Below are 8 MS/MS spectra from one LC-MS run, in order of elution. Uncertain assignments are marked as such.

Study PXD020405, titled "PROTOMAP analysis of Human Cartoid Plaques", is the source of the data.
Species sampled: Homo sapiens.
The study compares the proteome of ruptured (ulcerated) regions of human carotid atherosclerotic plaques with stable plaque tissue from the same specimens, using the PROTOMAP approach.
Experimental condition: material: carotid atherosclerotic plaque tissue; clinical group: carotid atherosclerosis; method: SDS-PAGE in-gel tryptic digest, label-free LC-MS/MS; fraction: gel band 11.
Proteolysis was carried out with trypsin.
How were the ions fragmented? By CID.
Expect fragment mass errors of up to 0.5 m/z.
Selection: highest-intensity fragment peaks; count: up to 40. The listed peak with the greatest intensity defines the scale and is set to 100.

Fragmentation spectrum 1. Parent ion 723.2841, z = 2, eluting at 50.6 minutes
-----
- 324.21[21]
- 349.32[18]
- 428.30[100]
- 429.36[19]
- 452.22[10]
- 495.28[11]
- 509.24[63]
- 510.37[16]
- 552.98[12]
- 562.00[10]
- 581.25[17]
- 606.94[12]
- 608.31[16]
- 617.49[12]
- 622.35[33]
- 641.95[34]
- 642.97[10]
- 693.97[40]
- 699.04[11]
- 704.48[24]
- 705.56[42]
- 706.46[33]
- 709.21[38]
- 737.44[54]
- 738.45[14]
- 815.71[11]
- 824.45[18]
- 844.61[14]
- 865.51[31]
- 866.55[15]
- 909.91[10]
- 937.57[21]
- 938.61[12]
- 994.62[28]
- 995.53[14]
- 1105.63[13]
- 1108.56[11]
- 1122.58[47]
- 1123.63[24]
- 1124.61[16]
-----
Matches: {"YC(cam)QEQDLC(cam)C(pam)R": 0.75, "none of these": 0.25}
Fragment matches:
m/z 324.21: b2
m/z 349.32: y2
m/z 452.22: b3
m/z 509.24: y3
m/z 510.37: y3 M+1
m/z 552.98: y8-H2O^2
m/z 562.00: y8^2
m/z 581.25: b4
m/z 622.35: y4
m/z 641.95: y9^2
m/z 737.44: y5
m/z 738.45: y5 M+1
m/z 824.45: b6
m/z 865.51: y6
m/z 866.55: y6 M+1
m/z 937.57: b7
m/z 938.61: b7 M+1
m/z 994.62: y7
m/z 995.53: y7 M+1
m/z 1122.58: y8
m/z 1123.63: y8 M+1

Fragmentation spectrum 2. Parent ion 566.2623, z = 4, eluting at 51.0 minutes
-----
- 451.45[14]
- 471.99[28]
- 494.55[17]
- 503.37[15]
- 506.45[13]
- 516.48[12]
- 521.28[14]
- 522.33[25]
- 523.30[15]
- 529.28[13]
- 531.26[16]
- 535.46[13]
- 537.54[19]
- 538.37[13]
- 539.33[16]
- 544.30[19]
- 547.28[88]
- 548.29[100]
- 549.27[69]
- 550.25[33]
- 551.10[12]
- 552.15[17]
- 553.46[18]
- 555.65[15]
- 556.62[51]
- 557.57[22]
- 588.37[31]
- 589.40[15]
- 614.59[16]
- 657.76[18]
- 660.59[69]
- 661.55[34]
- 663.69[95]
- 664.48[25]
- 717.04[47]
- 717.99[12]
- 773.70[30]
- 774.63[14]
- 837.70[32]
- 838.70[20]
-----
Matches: unknown

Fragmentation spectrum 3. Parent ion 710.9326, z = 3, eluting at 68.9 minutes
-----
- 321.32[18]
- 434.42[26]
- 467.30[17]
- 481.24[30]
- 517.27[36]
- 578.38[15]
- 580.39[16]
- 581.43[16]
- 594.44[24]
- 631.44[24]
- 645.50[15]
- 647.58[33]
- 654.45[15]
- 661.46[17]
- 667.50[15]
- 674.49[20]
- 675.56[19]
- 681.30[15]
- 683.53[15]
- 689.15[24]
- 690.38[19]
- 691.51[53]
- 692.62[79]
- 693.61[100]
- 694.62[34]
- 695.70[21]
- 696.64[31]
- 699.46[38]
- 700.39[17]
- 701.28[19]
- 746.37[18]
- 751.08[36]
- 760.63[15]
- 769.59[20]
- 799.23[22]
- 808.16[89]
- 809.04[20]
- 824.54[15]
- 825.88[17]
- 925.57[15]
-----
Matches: {"AC(cam)DGINDC(cam)GDQSDELC(pam)C(cam)K": 0.40, "none of these": 0.60}
Fragment matches:
m/z 481.24: y3
m/z 517.27: b5
m/z 594.44: y4
m/z 631.44: b6
m/z 647.58: b12^2
m/z 693.61: y11^2
m/z 746.37: b7
m/z 751.08: y12^2
m/z 769.59: b14^2
m/z 808.16: y13^2
m/z 825.88: b15^2
m/z 925.57: y7

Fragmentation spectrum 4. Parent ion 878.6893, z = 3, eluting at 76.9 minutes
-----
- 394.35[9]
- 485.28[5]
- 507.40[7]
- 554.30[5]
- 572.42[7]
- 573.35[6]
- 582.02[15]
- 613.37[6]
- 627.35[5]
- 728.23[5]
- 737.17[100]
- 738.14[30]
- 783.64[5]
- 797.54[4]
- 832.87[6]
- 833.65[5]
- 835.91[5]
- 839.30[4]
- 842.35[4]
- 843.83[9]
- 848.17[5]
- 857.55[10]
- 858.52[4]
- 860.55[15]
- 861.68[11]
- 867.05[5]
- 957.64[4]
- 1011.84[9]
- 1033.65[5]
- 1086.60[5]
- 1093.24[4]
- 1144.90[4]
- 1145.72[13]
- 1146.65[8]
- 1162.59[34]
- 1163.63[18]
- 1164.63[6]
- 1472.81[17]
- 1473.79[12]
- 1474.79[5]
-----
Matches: {"QRGESC(cam)SDLEPC(pam)DESSGLYC(cam)DR": 0.40, "none of these": 0.60}
Fragment matches:
m/z 394.35: b7-H2O^2
m/z 582.02: b10^2
m/z 613.37: y4
m/z 737.17: y12^2
m/z 783.64: y6
m/z 957.64: y8
m/z 1011.84: b18^2
m/z 1033.65: b9
m/z 1086.60: y9
m/z 1093.24: b19^2
m/z 1145.72: b10-NH3
m/z 1146.65: b10-NH3 M+1
m/z 1162.59: b10
m/z 1163.63: b10 M+1
m/z 1472.81: y12
m/z 1473.79: y12 M+1

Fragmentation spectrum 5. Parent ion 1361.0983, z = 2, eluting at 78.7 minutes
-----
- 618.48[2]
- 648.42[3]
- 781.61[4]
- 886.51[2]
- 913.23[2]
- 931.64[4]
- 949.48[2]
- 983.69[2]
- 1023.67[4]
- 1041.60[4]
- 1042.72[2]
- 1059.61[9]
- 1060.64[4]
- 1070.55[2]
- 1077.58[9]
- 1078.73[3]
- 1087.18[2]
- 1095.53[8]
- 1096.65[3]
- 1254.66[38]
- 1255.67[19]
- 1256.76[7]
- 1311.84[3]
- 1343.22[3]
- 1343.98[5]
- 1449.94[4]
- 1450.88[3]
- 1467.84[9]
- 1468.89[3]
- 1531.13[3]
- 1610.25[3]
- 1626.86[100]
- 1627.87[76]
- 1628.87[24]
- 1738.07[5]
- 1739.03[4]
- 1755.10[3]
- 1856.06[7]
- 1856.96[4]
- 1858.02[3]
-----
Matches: {"SSSSVTTSETQPC(pam)TPSSSDYSDLQR": 0.40, "none of these": 0.60}
Fragment matches:
m/z 618.48: y5
m/z 781.61: y6
m/z 949.48: b10-H2O
m/z 983.69: y8
m/z 1070.55: y9
m/z 1077.58: b11-H2O
m/z 1087.18: y19^2
m/z 1095.53: b11
m/z 1096.65: b11 M+1
m/z 1254.66: y11
m/z 1255.67: y11 M+1
m/z 1449.94: b14-H2O
m/z 1467.84: b14
m/z 1468.89: b14 M+1
m/z 1626.86: y14
m/z 1627.87: y14 M+1
m/z 1738.07: y15-NH3
m/z 1755.10: y15
m/z 1856.06: y16
m/z 1856.96: y16 M+1

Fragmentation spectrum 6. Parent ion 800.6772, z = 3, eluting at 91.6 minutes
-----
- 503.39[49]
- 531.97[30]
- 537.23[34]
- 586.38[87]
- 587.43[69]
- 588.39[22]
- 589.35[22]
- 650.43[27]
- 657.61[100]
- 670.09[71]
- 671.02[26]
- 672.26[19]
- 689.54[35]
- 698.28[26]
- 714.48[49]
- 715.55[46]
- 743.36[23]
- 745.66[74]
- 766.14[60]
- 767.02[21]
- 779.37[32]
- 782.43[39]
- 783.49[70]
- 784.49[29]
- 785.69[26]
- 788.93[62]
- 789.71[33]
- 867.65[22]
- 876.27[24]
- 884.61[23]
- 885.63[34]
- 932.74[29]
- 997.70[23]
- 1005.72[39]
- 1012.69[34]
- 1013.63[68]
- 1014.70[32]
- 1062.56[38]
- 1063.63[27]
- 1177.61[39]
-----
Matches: unknown

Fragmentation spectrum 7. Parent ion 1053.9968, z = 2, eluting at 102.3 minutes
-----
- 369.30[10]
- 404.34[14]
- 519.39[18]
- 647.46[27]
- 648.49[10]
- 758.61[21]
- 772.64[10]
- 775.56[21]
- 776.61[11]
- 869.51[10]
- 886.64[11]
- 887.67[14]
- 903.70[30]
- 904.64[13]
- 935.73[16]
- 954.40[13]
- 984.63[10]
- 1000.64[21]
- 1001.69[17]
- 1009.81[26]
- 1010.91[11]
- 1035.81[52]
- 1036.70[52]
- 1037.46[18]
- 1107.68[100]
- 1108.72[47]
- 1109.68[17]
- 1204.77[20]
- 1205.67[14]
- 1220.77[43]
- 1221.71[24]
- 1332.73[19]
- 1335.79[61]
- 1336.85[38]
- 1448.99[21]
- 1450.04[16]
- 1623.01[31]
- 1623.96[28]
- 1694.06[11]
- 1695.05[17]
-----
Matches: {"EANVAC(pam)LDLGFQQGADTQR": 0.65, "none of these": 0.35}
Fragment matches:
m/z 404.34: y3
m/z 519.39: y4
m/z 647.46: y6
m/z 648.49: y6 M+1
m/z 772.64: b7
m/z 775.56: y7
m/z 776.61: y7 M+1
m/z 869.51: b8-H2O
m/z 886.64: y8-NH3
m/z 887.67: b8
m/z 903.70: y8
m/z 904.64: y8 M+1
m/z 954.40: y17^2
m/z 1000.64: b9
m/z 1001.69: b9 M+1
m/z 1107.68: y10
m/z 1108.72: y10 M+1
m/z 1204.77: b11
m/z 1205.67: b11 M+1
m/z 1220.77: y11
m/z 1221.71: y11 M+1
m/z 1332.73: b12
m/z 1335.79: y12
m/z 1336.85: y12 M+1
m/z 1448.99: y13
m/z 1450.04: y13 M+1
m/z 1623.01: y14
m/z 1623.96: y14 M+1
m/z 1694.06: y15

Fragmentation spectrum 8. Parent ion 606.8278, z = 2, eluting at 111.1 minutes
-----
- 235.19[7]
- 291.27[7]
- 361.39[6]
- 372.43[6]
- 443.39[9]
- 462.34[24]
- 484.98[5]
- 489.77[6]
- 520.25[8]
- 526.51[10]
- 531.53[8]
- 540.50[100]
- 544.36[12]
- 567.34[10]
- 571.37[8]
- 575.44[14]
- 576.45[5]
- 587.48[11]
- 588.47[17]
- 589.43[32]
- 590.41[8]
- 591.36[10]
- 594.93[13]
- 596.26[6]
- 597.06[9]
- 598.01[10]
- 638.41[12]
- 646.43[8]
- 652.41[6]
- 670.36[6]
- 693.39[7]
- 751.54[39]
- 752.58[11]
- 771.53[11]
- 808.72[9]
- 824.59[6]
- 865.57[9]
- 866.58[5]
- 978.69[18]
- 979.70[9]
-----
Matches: {"LLGPDAAINLTD": 0.90}
PTMs: none
Precursor error: +1.1 ppm
Source protein: Dynactin subunit 2 (DCTN2, Q13561)
Fragment matches:
m/z 235.19: y2
m/z 462.34: y4
m/z 567.34: b6
m/z 575.44: y5
m/z 576.45: y5 M+1
m/z 598.01: prec-H2O^2
m/z 638.41: b7
m/z 646.43: y6
m/z 751.54: b8
m/z 752.58: b8 M+1
m/z 865.57: b9
m/z 866.58: b9 M+1
m/z 978.69: b10
m/z 979.70: b10 M+1